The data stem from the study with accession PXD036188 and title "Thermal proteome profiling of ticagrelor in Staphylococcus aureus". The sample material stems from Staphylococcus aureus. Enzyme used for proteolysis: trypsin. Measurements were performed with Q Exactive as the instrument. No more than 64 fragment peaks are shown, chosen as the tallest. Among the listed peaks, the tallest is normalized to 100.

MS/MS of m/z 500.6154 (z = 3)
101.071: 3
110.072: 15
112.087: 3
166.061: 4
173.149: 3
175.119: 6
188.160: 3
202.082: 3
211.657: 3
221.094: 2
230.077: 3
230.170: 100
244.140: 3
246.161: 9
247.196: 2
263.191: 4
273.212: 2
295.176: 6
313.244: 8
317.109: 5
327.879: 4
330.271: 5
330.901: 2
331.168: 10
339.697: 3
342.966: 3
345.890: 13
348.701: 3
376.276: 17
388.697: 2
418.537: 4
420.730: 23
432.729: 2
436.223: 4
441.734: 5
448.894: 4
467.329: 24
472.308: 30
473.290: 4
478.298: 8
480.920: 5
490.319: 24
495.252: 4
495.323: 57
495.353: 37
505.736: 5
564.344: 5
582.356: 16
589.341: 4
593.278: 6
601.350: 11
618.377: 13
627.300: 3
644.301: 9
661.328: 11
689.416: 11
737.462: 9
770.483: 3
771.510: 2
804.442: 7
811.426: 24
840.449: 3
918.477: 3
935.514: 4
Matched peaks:
101.07	imm Q
110.07	imm H
202.08	internal SN
230.08	internal ND
230.17	tag ion
317.11	internal SND
330.27	a1
339.70	b4-H2O(2+)
348.70	b4(2+)
376.28	y1
432.73	b6-H2O(2+)
441.73	b6(2+)
467.33	a2
472.31	y2-H2O
473.29	y2-NH3
478.30	b2-NH3
490.32	y2
495.32	b2
564.34	b3-H2O
582.36	b3
601.35	y3-NH3
618.38	y3
689.42	y4
804.44	y5
811.43	b5
918.48	y6
Interpretation: K[+229.1629]HSNDAQNK[+229.1629], probability 90%
Chemical formula: C57[13C]8H108N18[15N]2O20; Explained intensity: 63%; Cleavages seen: 7 of 8; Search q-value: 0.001; Neutral mass: 1498.824 Da; Order taken from the database: K1-H2